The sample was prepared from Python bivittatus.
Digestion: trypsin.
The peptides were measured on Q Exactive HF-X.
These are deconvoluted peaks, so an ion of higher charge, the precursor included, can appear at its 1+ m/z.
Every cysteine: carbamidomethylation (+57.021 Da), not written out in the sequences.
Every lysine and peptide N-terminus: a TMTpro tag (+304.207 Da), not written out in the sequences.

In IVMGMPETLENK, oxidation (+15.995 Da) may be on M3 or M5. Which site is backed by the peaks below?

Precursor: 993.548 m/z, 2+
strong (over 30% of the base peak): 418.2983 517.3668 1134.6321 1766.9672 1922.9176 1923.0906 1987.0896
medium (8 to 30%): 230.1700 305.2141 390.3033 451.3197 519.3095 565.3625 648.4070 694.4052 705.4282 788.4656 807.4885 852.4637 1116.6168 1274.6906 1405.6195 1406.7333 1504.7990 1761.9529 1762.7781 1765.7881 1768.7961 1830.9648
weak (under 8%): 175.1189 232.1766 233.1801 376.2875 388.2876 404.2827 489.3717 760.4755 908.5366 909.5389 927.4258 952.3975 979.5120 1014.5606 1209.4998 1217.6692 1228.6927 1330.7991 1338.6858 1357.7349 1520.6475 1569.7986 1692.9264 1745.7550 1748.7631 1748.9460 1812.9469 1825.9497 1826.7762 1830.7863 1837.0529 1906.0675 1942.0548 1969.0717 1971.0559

The ion evidence from b3+ at 648.4070, b4+ at 705.4282 and y9+ at 1338.6858 matches a modified M5 and not a modification on M3. The site is M5, that is, IVMGM[+15.9949]PETLENK.

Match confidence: 99%
Assignments: 305.2141 is whole tag, 390.3033 is a1+, 418.2983 is b1+, 451.3197 is y1+, 489.3717 is a2+, 517.3668 is b2+, 565.3625 is y2+, 648.4070 is b3+, 694.4052 is y3+, 705.4282 is b4+, 788.4656 is b5-CH4SO+, 807.4885 is y4+, 852.4637 is b5+, 908.5366 is y5+, 909.5389 is y5+ 13C, 1014.5606 is b7-CH4SO+, 1116.6168 is y7-H2O+, 1134.6321 is y7+, 1217.6692 is y8-CH4SO+, 1228.6927 is b9-CH4SO+, 1274.6906 is b9-H2O+, 1338.6858 is y9+, 1357.7349 is b10-CH4SO+, 1504.7990 is y11-CH4SO+